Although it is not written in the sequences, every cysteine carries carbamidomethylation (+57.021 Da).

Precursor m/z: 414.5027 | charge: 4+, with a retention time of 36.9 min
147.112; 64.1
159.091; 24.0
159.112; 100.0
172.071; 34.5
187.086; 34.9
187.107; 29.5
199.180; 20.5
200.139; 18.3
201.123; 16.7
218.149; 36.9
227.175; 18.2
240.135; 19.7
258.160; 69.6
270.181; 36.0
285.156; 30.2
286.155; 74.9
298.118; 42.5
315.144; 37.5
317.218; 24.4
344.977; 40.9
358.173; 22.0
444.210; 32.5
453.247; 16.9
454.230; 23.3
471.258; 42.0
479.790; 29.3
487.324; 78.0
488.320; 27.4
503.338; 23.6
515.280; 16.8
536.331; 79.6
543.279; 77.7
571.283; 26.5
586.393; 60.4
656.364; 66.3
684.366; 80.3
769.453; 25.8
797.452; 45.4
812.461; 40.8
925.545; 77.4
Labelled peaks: y(1) +K at 147.112; y(8)(2+) at 479.790; y(9)(2+) +L at 536.331; b(2) +SV at 187.107; b(4) +GN at 358.173; b(5) +L at 471.258; b(5)-18 at 453.247; b(5)-17 at 454.230; a(2) at 159.112; int(GNL) at 285.156
Peptide matches: {"SVGNLILGDRLELKK": "90%"}
Modified residues: none | Calculated monoisotopic mass: 1653.9778 Da | Error: +2.4 ppm | Explained intensity: 26% | Cleavages seen: 6 of 14 | From protein: ATPase family gene 2 protein (AFG2, P32794) | Taxon: Saccharomyces cerevisiae | Observed mass: 1653.982 Da | Order taken from the database: S1-V2, G3-N4, G8-K14

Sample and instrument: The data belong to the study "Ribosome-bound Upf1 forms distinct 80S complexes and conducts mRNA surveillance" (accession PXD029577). Organism of origin: Saccharomyces cerevisiae. The protein sample was treated with trypsin for digestion.